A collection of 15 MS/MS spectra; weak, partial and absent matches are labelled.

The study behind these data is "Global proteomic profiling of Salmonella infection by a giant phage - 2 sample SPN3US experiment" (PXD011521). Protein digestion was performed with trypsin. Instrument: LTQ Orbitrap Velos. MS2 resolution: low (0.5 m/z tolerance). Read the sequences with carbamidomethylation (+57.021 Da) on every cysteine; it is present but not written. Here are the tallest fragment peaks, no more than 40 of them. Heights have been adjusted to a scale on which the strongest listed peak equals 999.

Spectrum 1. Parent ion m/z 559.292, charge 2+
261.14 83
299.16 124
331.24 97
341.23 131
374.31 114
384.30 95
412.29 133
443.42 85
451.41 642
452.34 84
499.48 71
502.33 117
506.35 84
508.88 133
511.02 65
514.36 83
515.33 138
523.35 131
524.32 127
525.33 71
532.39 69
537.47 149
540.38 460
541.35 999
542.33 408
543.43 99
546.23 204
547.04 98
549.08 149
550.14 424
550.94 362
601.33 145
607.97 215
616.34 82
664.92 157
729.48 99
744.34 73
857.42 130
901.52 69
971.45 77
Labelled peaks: y(2)+ at 261.14, y(3)+ at 374.31, y(8)++ at 451.41, y(4)+ at 502.33, y(9)++ at 508.88, prec-H2O++ at 550.14, y(5)+ at 601.33, b(6)+ at 616.34, y(6)+ at 729.48, b(7)+ at 744.34, b(8)+ at 857.42, y(8)+ at 901.52, b(9)+ at 971.45
Best match: TDGDKVQINK
Reliability: 99%

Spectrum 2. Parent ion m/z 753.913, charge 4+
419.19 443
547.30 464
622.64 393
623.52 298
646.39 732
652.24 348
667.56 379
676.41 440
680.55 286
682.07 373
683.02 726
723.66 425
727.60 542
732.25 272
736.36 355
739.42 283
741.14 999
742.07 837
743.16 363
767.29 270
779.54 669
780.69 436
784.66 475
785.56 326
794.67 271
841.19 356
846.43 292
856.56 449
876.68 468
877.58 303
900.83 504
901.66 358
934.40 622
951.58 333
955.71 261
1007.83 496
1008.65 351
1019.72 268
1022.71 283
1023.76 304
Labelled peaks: y(3)+ at 419.19, y(4)+ at 547.30, y(5)+ at 646.39, b(7)+ at 680.55, b(15)++ at 723.66, b(16)++ at 767.29, b(8)+ at 779.54, b(8)+ isotope at 780.69, y(14)++ at 784.66, y(15)++ at 841.19, y(7)+ at 846.43, y(16)++ or b(9)+ at 876.68, y(18)++ at 955.71, y(19)++ at 1019.72
Best match: TLVPVLGVPVQSAALSGVDSLYSIVQM(ox)PR
Reliability: 90%

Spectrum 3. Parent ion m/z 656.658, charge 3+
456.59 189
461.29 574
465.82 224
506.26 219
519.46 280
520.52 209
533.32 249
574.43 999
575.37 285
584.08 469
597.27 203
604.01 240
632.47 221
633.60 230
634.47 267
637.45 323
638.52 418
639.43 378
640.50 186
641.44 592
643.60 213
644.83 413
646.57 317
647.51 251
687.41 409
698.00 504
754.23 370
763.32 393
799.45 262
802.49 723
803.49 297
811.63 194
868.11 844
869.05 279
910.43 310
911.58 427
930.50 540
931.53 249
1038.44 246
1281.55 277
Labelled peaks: y(4)+ at 461.29, y(8)++ at 465.82, b(6)+ at 533.32, y(5)+ at 574.43, y(5)+ isotope at 575.37, b(11)++ at 584.08, b(12)-H2O++ at 632.47, b(12)++ at 641.44, y(6)+ at 687.41, b(13)++ at 698.00, b(14)++ at 754.23, b(8)+ at 763.32, y(7)+ at 802.49, y(7)+ isotope at 803.49, b(15)++ at 811.63, b(16)++ at 868.11, b(9)+ at 910.43, b(17)++ at 911.58, y(8)+ at 930.50, y(8)+ isotope at 931.53, b(10)+ at 1038.44, b(12)+ at 1281.55
Best match: IGGASFDDFQQDLLNLSK
Reliability: 90%

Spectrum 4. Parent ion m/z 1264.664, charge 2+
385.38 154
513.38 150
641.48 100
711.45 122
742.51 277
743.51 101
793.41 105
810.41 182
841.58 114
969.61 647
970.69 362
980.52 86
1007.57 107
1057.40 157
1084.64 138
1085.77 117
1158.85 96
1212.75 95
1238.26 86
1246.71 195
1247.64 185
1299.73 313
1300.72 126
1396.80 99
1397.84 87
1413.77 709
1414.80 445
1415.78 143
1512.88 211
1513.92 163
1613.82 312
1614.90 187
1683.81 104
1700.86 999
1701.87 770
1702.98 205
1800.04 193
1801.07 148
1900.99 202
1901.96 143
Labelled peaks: y(3)+ at 385.38, y(4)+ at 513.38, y(5)+ at 641.48, b(7)-H2O+ at 711.45, y(6)+ at 742.51, y(6)+ isotope at 743.51, b(8)-H2O+ at 810.41, y(7)+ at 841.58, y(8)+ at 969.61, y(8)+ isotope at 970.69, y(18)++ at 1007.57, y(19)++ at 1057.40, y(9)+ at 1084.64, y(9)+ isotope at 1085.77, y(10)+ at 1212.75, y(11)+ at 1299.73, y(11)+ isotope at 1300.72, y(12)-NH3+ at 1396.80, y(12)-NH3+ isotope at 1397.84, y(12)+ at 1413.77, y(12)+ isotope at 1414.80, y(13)+ at 1512.88, y(13)+ isotope at 1513.92, y(14)+ at 1613.82, y(14)+ isotope at 1614.90, y(15)-NH3+ at 1683.81, y(15)+ at 1700.86, y(15)+ isotope at 1701.87, y(16)+ at 1800.04, y(16)+ isotope at 1801.07, y(17)+ at 1900.99, y(17)+ isotope at 1901.96
Best match: VNSDVLTVSTVNSQDQVTQKPLR
Reliability: 99%

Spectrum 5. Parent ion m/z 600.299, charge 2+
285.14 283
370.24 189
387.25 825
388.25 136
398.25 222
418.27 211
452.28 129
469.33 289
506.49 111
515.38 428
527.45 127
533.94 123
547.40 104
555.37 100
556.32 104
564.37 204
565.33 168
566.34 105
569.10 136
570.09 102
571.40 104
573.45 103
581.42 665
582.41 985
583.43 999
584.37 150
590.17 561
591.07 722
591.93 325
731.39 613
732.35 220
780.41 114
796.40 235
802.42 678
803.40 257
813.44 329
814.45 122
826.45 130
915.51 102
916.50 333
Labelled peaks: b(3)+ at 285.14, y(3)-NH3+ or a(4)+ at 370.24, y(3)+ at 387.25, y(3)+ isotope at 388.25, b(4)+ at 398.25, b(5)-NH3+ at 452.28, b(5)+ at 469.33, y(4)+ at 515.38, prec-H2O++ at 591.07, y(6)+ at 731.39, y(6)+ isotope at 732.35, b(8)-NH3+ at 796.40, y(7)+ at 802.42, y(7)+ isotope at 803.40, b(8)+ at 813.44, b(8)+ isotope at 814.45, y(8)+ at 915.51
Best match: VANLAESQPDR
Reliability: 99%

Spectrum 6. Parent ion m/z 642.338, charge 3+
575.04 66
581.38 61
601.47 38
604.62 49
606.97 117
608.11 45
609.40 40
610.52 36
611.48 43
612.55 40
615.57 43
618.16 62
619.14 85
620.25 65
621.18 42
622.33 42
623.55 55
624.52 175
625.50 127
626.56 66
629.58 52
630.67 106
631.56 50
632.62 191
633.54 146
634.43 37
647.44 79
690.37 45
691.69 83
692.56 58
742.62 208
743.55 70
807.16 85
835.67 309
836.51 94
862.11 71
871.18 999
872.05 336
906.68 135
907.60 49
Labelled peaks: y(10)++ at 606.97, y(5)+ at 647.44, y(12)++ at 691.69, y(13)++ at 742.62, y(14)++ at 807.16, y(15)++ at 835.67, y(16)++ at 871.18, y(17)++ at 906.68
Best match: LAAGETVAVEHAEPVYLR
Reliability: 99%

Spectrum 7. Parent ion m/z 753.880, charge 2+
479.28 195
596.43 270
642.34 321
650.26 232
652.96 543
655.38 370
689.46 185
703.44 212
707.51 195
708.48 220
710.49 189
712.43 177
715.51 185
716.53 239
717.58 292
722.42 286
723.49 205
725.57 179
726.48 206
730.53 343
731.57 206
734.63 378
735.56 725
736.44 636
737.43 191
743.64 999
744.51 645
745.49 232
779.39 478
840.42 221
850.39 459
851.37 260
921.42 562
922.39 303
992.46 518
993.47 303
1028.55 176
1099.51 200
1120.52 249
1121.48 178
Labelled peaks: y(4)+ at 479.28, y(11)++ at 596.43, y(5)+ at 642.34, y(12)++ at 652.96, y(13)++ at 703.44, y(6)+ at 779.39, y(7)+ at 850.39, y(7)+ isotope at 851.37, y(8)+ at 921.42, y(8)+ isotope at 922.39, y(9)+ at 992.46, y(9)+ isotope at 993.47, b(10)+ at 1028.55, b(11)+ at 1099.51, y(10)+ at 1120.52, y(10)+ isotope at 1121.48
Best match: TTLAQAAAHYANFK
Reliability: 99%

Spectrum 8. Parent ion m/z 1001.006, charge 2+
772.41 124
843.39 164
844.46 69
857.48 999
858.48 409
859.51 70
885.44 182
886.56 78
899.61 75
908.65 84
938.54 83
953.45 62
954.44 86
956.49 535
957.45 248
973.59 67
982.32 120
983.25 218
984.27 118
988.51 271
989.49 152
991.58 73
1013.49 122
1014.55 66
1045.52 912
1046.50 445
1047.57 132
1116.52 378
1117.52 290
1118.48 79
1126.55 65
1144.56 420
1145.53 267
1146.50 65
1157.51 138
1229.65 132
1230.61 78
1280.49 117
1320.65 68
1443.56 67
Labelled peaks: b(7)+ at 772.41, y(9)+ at 857.48, y(9)+ isotope at 858.48, b(8)+ at 885.44, b(8)+ isotope at 886.56, b(9)-H2O+ at 938.54, b(9)+ at 956.49, b(9)+ isotope at 957.45, y(10)+ at 988.51, y(10)+ isotope at 989.49, b(10)+ at 1013.49, b(10)+ isotope at 1014.55, y(11)+ at 1045.52, y(11)+ isotope at 1046.50, y(12)+ at 1116.52, y(12)+ isotope at 1117.52, b(11)-H2O+ at 1126.55, b(11)+ at 1144.56, b(11)+ isotope at 1145.53, y(13)+ at 1229.65, y(13)+ isotope at 1230.61
Best match: LITDEAELAGMPESALAAAK
Reliability: 90%

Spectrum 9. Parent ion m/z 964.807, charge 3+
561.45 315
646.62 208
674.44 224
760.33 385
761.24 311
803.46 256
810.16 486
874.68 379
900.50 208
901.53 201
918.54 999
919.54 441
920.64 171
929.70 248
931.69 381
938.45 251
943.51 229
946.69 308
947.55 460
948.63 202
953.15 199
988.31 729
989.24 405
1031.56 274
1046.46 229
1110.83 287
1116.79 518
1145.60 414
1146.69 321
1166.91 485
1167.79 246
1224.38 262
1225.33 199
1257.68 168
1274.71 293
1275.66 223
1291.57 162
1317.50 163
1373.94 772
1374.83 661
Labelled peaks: y(5)+ at 561.45, b(11)++ at 646.62, y(6)+ at 674.44, b(13)++ at 760.33, y(7)+ at 803.46, b(14)++ at 810.16, b(15)++ at 874.68, y(8)-H2O+ at 900.50, y(8)+ at 918.54, y(8)+ isotope at 919.54, b(16)++ at 931.69, b(17)++ at 988.31, y(9)+ at 1031.56, y(10)+ at 1145.60, y(10)+ isotope at 1146.69, b(20)++ at 1166.91, b(21)++ at 1224.38, y(11)-NH3+ at 1257.68, y(11)+ at 1274.71, y(11)+ isotope at 1275.66, b(23)++ at 1317.50, b(24)++ at 1373.94
Best match: AFWLHPDVPVEVEVENLDELDDALK
Reliability: 90%

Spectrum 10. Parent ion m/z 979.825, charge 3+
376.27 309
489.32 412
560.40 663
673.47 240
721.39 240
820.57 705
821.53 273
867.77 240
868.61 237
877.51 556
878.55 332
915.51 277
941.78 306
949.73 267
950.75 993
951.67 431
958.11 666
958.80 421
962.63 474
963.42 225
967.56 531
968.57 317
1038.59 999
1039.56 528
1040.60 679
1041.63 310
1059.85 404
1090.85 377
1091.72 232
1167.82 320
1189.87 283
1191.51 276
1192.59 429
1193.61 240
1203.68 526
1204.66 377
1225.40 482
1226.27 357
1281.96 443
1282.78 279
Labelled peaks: y(3)+ at 376.27, y(4)+ at 489.32, y(5)+ at 560.40, y(6)+ at 673.47, b(6)+ at 721.39, y(7)+ at 820.57, y(7)+ isotope at 821.53, b(16)++ at 867.77, y(8)+ at 877.51, y(8)+ isotope at 878.55, b(17)++ at 949.73, y(17)++ at 950.75, b(8)+ at 967.56, b(8)+ isotope at 968.57, b(9)+ at 1038.59, b(9)+ isotope at 1039.56, y(9)+ at 1040.60, y(9)+ isotope at 1041.63, y(19)++ or b(19)++ at 1059.85, b(21)++ at 1189.87, y(10)+ at 1203.68, y(10)+ isotope at 1204.66, b(22)++ at 1225.40, b(23)++ at 1281.96
Best match: TQQEAYVFAPATLSNIYYGFLAINSR
Reliability: 90%

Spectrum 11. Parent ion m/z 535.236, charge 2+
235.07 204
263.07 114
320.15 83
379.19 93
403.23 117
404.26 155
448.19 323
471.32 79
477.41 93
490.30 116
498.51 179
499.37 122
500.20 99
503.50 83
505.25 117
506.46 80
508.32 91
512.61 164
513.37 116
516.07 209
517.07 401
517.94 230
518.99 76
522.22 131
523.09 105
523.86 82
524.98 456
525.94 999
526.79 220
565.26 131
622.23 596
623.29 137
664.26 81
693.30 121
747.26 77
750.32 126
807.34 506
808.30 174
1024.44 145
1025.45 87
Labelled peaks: a(2)+ at 235.07, b(2)+ at 263.07, b(3)+ at 320.15, y(3)+ at 379.19, y(9)++ at 404.26, b(5)+ at 448.19, y(4)-H2O+ at 490.30, b(6)+ at 505.25, y(4)+ at 508.32, prec-H2O++ at 525.94, y(5)+ at 565.26, y(6)+ at 622.23, y(6)+ isotope at 623.29, y(7)+ at 693.30, y(8)+ at 750.32, y(9)+ at 807.34, y(9)+ isotope at 808.30
Best match: DFGGAGGEGFR
Reliability: 99%

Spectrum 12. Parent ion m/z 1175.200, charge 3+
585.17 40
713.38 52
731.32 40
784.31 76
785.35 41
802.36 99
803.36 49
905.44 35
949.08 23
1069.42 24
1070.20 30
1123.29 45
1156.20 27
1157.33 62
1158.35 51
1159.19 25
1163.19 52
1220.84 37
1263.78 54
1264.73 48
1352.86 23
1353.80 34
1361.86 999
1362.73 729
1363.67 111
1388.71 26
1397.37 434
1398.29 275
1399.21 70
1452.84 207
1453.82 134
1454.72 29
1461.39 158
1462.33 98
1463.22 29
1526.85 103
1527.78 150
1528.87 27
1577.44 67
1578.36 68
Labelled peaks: b(6)-H2O+ at 585.17, b(7)+ at 731.32, b(8)-H2O+ at 784.31, b(8)+ at 802.36, b(8)+ isotope at 803.36, y(7)+ at 905.44, y(15)++ at 949.08, y(17)++ at 1069.42, y(21)++ at 1263.78, y(23)++ at 1361.86, y(24)++ at 1397.37, y(25)++ at 1461.39, y(26)++ at 1526.85, y(27)++ at 1577.44
Best match: LDAATMQAPVSDADIQAYYDQHVDQFTQPER
Reliability: 90%

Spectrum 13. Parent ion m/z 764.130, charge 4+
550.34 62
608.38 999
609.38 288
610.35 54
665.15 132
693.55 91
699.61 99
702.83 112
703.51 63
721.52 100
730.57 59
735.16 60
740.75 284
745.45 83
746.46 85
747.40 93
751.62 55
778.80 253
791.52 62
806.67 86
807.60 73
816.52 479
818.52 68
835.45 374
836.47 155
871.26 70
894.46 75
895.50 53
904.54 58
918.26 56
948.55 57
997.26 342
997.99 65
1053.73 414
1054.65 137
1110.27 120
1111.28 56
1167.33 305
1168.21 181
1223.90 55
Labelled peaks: y(5)+ at 608.38, y(5)+ isotope at 609.38, b(17)+++ at 665.15, b(18)+++ at 702.83, y(6)+ at 721.52, b(13)++ at 730.57, y(12)++ or b(19)+++ at 740.75, y(19)+++ at 751.62, b(21)+++ at 816.52, y(7)-NH3+ at 818.52, y(7)+ at 835.45, y(7)+ isotope at 836.47, y(8)+ at 948.55, b(17)++ at 997.26, b(18)++ at 1053.73, b(19)++ at 1110.27, b(20)++ at 1167.33, b(21)++ at 1223.90
Best match: GKEFIQVAEEAEQDFRDLLNIPSNYK
Reliability: 90%

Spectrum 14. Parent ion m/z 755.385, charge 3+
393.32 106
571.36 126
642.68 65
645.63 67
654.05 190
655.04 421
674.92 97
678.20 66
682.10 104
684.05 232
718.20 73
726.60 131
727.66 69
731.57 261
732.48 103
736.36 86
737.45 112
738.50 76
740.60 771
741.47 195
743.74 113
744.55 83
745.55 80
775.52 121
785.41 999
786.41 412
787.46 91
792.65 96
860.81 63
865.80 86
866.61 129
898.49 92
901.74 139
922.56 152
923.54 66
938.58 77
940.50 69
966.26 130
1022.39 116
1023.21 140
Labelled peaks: y(7)++ at 393.32, b(11)-H2O++ at 674.92, b(11)++ at 684.05, b(12)-H2O++ at 731.57, b(12)++ at 740.60, y(7)+ at 785.41, y(7)+ isotope at 786.41, y(8)+ at 898.49, b(16)-H2O++ at 922.56
Best match: IREDYLTFAEQLPGDLDIR
Reliability: 60%

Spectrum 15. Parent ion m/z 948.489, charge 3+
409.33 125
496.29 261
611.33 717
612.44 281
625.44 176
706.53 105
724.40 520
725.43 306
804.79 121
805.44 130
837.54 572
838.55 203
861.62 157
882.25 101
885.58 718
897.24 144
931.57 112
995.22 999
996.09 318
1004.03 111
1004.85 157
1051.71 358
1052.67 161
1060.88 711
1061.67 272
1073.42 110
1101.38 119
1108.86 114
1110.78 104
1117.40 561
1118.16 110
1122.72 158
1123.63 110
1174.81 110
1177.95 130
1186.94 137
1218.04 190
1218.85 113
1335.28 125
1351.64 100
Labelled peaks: y(3)+ at 409.33, y(4)+ at 496.29, y(5)+ at 611.33, y(5)+ isotope at 612.44, b(6)+ at 625.44, y(6)+ at 724.40, y(6)+ isotope at 725.43, y(7)+ or b(8)+ at 837.54, b(16)++ at 861.62, b(17)++ at 897.24, b(19)-H2O++ or y(18)-H2O++ at 995.22, y(18)++ or b(19)++ at 1004.03, y(9)+ at 1051.71, y(9)+ isotope at 1052.67, b(20)++ at 1060.88, y(20)-H2O++ at 1101.38, b(21)++ at 1117.40, y(10)+ at 1122.72, y(10)+ isotope at 1123.63, b(22)++ at 1174.81, b(13)+ at 1351.64
Best match: IINIGNPDNEASIQELATLLLDSFDK
Reliability: 90%